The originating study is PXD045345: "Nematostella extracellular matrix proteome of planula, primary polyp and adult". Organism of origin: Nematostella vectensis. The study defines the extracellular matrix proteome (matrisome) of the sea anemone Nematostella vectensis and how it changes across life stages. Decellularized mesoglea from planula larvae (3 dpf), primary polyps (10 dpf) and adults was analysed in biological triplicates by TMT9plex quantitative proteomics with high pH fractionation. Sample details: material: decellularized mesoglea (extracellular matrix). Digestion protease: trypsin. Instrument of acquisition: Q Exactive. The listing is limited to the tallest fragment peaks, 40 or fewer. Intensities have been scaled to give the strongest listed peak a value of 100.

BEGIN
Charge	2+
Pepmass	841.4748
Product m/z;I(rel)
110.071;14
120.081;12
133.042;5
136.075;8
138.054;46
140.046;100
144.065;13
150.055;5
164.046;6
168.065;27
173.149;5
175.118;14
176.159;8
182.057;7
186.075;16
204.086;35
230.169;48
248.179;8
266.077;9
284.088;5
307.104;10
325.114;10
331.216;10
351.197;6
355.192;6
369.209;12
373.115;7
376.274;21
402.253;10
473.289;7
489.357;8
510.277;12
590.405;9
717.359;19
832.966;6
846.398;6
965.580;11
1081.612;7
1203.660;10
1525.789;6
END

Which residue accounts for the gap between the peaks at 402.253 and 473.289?
Spacing 71.036 -> alanine (A), residue mass 71.037.

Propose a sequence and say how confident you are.
[TMT6plex]-TAAEN[Deamidated]EFVTLK[TMT6plex] (98%)

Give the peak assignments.
* 376.274 = y1
* 489.357 = y2
* 590.405 = y3
* 965.580 = y6
* 331.216 = b1
* 402.253 = b2
* 473.289 = b3
* 717.359 = b5
* 846.398 = b6
* 120.081 = imm F
* 230.169 = whole tag